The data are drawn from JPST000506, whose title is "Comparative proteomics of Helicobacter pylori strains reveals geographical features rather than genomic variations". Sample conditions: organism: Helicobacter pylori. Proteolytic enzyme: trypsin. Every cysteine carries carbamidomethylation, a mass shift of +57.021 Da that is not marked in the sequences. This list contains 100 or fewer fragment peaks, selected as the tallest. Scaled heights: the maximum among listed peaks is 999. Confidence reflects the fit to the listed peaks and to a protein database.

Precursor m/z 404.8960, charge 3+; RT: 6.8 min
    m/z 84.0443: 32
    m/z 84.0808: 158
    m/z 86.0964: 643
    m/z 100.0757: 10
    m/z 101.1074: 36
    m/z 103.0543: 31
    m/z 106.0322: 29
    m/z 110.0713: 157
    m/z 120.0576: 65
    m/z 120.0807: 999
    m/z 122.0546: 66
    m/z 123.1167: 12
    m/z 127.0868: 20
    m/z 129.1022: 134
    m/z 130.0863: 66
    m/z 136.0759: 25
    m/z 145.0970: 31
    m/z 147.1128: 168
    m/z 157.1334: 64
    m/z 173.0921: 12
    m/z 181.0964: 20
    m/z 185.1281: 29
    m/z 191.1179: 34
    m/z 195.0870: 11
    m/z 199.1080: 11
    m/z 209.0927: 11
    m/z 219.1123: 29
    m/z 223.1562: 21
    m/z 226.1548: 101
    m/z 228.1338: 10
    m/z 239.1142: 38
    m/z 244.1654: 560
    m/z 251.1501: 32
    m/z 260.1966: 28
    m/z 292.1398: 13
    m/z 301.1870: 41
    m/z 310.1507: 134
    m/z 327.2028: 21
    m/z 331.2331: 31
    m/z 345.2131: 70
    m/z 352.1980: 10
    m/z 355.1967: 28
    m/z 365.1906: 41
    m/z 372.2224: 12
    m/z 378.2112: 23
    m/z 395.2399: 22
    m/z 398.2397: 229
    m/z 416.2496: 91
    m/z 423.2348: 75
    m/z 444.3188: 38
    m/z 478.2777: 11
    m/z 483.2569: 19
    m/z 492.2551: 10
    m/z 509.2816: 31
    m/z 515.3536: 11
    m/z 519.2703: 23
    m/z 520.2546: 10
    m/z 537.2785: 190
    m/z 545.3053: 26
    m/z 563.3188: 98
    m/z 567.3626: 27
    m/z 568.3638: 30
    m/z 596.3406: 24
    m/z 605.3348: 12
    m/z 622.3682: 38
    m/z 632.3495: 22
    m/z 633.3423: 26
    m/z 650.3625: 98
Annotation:
- y(1)+, 147.1128
- y(2)+, 244.1654
- y(3)+, 345.2131
- y(4)+, 416.2496
- y(5)+, 563.3188
- b(2)+, 173.0921
- b(3)+, 310.1507
- b(4)+, 423.2348
- b(5)+, 537.2785
- b(6)+, 650.3625
- y(1)-H2O+, 129.1022
- y(1)-NH3+, 130.0863
- y(2)-H2O+, 226.1548
- y(3)-H2O+, 327.2028
- y(4)-H2O+, 398.2397
- y(5)-H2O+, 545.3053
- b(3)-H2O+, 292.1398
- b(5)-H2O+, 519.2703
- b(5)-NH3+, 520.2546
- b(6)-H2O+, 632.3495
- a(2)+, 145.0970
- a(4)+, 395.2399
- a(5)+, 509.2816
- a(6)+, 622.3682
- internal-TP-H2O, 181.0964
- internal-FA-CO, 191.1179
- internal-TP, 199.1080
- internal-FA, 219.1123
- internal-HL-CO, 223.1562
- internal-LN, 228.1338
- internal-TH, 239.1142
- internal-HL, 251.1501
- internal-THL, 352.1980
- internal-HLN, 365.1906
- internal-HLNL, 478.2777
- imm(K-NH3), 84.0808
- imm(L/I), 86.0964
- imm(K), 101.1074
- imm(H), 110.0713
- imm(F), 120.0807
Match: ATHLNLFATPK, 99%
Precursor mass error: -0.1 ppm
Neutral mass: 1211.666 Da
Order not shown by the fragments: A1-T2